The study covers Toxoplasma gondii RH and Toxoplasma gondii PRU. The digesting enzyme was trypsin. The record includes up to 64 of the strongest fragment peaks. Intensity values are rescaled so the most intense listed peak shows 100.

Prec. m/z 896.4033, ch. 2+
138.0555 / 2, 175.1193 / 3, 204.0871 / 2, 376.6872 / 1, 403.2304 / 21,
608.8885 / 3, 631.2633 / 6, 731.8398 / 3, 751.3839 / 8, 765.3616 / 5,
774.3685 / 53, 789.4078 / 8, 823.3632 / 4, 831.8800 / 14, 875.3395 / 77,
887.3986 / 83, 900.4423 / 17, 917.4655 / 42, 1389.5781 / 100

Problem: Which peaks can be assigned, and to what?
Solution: 175.1193 = y1 +R; 403.2304 = y3 +VE; 789.4078 = y7; 917.4655 = y8 +Q; 774.3685 = y13^2; 831.8800 = y14^2 +D; 631.2633 = b5; 875.3395 = b7 +ED; 1389.5781 = b12; 900.4423 = y8-NH3; 765.3616 = y13-H2O^2; 823.3632 = y14-NH3^2; 887.3986 = precursor-H2O^2

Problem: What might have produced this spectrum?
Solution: EDRTEEDQGTLDVER, near certain

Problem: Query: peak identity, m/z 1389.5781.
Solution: m/z 1389.5781 is due to b12, that is, the first 12 residues (EDRTEEDQGTLD), charge 1+.

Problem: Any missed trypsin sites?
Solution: 1 in total, after R3.